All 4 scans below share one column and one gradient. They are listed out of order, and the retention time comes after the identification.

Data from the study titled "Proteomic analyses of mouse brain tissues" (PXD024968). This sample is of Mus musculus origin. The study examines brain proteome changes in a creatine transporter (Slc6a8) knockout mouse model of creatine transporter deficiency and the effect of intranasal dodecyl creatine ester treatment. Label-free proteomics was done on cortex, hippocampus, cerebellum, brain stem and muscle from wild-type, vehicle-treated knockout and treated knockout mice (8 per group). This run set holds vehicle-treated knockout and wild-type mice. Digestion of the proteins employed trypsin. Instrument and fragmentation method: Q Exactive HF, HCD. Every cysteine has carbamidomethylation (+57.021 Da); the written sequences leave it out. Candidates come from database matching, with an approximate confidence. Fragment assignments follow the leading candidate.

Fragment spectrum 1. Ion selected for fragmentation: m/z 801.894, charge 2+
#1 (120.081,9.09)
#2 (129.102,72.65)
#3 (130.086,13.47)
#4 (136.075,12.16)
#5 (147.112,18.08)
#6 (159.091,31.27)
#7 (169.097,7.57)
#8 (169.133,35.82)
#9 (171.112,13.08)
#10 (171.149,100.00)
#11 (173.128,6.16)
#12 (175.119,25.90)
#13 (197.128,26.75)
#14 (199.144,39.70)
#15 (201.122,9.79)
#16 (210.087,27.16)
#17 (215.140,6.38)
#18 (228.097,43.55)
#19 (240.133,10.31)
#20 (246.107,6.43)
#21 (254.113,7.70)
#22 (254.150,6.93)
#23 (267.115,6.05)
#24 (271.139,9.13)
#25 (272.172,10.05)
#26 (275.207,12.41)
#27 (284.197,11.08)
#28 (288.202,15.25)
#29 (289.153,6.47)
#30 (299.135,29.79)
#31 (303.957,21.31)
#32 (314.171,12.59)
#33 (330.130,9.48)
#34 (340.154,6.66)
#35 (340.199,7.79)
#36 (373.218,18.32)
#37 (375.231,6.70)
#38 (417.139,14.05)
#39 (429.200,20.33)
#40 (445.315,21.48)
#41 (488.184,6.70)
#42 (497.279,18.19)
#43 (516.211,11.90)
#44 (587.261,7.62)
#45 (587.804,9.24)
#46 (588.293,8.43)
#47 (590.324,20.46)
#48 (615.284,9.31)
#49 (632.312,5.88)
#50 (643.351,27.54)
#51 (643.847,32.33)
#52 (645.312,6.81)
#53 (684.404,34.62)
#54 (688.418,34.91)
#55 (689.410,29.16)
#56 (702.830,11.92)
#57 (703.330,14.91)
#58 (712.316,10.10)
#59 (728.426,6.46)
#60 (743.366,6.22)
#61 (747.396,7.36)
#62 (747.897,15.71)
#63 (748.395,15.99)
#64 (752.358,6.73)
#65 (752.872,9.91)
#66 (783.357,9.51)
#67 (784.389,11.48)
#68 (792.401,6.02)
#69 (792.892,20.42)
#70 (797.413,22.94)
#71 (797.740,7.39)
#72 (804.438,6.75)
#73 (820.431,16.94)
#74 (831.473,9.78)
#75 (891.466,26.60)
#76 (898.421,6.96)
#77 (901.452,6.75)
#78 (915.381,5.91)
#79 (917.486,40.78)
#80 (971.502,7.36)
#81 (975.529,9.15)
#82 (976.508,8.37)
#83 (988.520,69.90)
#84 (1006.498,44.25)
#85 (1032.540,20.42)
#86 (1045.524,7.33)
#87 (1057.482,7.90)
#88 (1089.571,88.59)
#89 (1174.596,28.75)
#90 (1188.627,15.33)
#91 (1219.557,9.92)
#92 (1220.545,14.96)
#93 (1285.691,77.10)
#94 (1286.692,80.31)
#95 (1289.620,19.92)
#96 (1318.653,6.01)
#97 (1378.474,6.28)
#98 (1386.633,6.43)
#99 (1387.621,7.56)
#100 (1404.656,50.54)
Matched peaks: y1 +K (147.112), y2 +K (275.207), y4 +GL (445.315), y6 +GW (688.418), y8 +ND (917.486), y9 +A (988.520), y10 +W (1174.596), y10^2 (587.804), y11 +D (1289.620), y11^2 (645.312), y12 +D (1404.656), y12^2 (702.830), y13^2 +V (752.358), b2 +VV (199.144), b3 +D (314.171), b4 +D (429.200), b5 +W (615.284), b8 +AND (915.381), y1-H2O (129.102), y1-NH3 (130.086), y9-NH3 (971.502), y12-H2O (1386.633), y12-NH3 (1387.621), y13-H2O^2 (743.366), a2 (171.149), p-H2O^2 (792.892), VDD internal (330.130), DDW internal (417.139), VDDW internal (516.211), imm. W (159.091), y12^2 iso1 (703.330)
Leading candidate: VVDDWANDGWGLKK
Certainty: very likely, 90%
Elution time: 52.5 minutes

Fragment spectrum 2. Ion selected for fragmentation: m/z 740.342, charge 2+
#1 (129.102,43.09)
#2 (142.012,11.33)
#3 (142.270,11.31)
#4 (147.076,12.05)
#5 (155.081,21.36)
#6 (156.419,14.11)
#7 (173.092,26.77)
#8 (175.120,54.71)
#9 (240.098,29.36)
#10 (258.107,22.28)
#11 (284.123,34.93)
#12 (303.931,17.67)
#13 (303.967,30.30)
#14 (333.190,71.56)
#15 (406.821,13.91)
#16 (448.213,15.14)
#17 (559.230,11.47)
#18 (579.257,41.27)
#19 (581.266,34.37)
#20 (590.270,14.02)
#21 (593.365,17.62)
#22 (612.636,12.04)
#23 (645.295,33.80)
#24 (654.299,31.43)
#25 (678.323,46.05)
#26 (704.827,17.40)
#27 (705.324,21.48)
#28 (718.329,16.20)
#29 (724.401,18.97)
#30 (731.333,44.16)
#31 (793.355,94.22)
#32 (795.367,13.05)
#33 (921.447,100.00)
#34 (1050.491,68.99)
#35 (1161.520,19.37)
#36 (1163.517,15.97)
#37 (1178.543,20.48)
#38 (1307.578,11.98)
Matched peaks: y1 +R (175.120), y3 +SA (333.190), y4 +D (448.213), y5 +M (579.257), y6 +V (678.323), y7 +D (793.355), y8 +K (921.447), y9 +E (1050.491), y10 +Q (1178.543), y11 +E (1307.578), y11^2 (654.299), y12^2 +T (704.827), b2 +AT (173.092), b5 +EQE (559.230), y10-NH3 (1161.520), y10-NH3^2 (581.266), y11-H2O^2 (645.295), b2-H2O (155.081), b3-H2O (284.123), p-H2O^2 (731.333), EQ-H2O internal (240.098), EQ internal (258.107), y12^2 iso1 (705.324)
Leading candidate: ATEQEKDVMDSAR
Certainty: near certain, 99%
Elution time: 19.4 minutes

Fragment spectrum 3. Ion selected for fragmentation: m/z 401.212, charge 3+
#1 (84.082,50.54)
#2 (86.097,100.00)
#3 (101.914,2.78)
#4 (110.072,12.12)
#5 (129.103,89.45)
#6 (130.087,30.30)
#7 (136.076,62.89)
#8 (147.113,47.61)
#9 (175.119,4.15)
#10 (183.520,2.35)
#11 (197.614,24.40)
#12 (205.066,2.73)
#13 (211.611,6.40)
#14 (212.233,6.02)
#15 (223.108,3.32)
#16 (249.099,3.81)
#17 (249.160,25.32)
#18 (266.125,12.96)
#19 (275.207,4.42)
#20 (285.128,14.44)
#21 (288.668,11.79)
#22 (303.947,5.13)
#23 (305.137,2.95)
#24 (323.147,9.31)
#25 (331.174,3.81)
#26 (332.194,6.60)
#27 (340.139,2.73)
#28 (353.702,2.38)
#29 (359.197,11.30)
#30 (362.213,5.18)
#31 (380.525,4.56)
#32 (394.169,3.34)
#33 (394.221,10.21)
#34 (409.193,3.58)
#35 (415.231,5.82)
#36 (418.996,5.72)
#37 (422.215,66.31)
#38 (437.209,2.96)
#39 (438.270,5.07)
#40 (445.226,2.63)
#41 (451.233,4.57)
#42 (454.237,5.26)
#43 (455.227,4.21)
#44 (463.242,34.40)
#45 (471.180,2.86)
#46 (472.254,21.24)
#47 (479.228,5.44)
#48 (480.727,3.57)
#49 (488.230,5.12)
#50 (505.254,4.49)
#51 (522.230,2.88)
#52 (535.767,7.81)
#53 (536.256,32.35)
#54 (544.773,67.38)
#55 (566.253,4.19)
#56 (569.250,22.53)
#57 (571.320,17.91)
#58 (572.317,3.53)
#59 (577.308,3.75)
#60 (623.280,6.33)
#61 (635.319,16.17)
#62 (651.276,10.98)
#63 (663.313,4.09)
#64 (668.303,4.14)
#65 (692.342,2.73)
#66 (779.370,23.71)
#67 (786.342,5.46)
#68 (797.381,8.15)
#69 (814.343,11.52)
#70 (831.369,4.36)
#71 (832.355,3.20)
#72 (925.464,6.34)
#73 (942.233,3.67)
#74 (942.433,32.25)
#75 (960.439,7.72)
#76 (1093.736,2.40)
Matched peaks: y1 +K (147.113), y2 +K (275.207), y3 +Y (438.270), y5^2 +RE (362.213), y7 +SD (925.464), y7^2 (463.242), y8^2 +Y (544.773), b5 (635.319), y1-H2O (129.103), y1-NH3 (130.087), y5-NH3^2 (353.702), y7-H2O^2 (454.237), y8-H2O^2 (535.767), y8-NH3^2 (536.256), a2 (249.160), YSDR internal (522.230), REYK internal (577.308), imm. K-NH3 (84.082), imm. L/I (86.097), imm. Y (136.076)
Leading candidate: IYSDREYKK
Certainty: near certain, 99%
Elution time: 9.8 minutes

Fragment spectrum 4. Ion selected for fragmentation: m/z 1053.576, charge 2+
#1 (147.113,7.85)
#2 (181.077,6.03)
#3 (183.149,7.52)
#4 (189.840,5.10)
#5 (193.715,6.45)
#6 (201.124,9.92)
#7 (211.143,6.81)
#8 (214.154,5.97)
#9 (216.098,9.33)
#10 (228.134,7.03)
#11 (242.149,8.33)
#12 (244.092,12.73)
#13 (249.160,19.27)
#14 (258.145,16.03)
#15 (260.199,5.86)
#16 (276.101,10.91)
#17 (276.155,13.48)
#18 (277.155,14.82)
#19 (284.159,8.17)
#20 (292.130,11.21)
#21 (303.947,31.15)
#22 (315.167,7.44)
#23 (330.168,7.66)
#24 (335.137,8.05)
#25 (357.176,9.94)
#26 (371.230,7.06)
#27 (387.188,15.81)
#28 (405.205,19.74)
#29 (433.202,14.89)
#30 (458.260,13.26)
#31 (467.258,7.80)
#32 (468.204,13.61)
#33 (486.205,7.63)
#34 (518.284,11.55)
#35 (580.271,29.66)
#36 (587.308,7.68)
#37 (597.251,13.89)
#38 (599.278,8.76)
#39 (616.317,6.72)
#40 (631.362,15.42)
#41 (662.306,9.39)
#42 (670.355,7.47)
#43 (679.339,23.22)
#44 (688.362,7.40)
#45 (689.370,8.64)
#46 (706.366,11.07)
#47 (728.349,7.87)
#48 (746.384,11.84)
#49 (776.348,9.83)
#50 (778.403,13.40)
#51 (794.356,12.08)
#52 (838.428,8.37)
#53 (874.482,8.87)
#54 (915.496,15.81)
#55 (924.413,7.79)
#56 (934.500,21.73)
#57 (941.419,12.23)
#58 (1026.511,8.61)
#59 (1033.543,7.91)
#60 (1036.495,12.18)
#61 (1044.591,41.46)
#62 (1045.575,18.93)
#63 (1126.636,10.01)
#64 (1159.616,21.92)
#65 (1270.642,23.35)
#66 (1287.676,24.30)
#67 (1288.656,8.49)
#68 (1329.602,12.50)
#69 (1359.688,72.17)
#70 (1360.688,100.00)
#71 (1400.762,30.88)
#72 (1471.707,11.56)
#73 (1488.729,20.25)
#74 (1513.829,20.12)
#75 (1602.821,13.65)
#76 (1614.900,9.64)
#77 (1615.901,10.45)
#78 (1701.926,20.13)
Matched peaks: y1 +K (147.113), y2 +E (276.155), y3 +E (405.205), y4 +L (518.284), y5 +L (631.362), y6 +D (746.384), y7 +K (874.482), y9 +GL (1044.591), y10 +D (1159.616), y11 +Q (1287.676), y12 +L (1400.762), y13 +L (1513.829), y14 +T (1614.900), y16^2 +QS (915.496), b2 +LY (277.155), b6 (706.366), b15 (1701.926), y2-H2O (258.145), y3-H2O (387.188), y11-NH3 (1270.642), b6-H2O (688.362), a2 (249.160), LQD internal (357.176), y14 iso1 (1615.901)
Leading candidate: LYQSTLLQDGLKDLLEEK
Certainty: very likely, 90%
Probably mixed in: GMSLNLEPDNVGVVVFGNDK (2+, m/z 1052.52): b3 (276.101), y4 (433.202), y5 (580.271), y6 (679.339), y7 (778.403), y9 (934.500), y13 (1359.688), y14 (1488.729)
Elution time: 80.3 minutes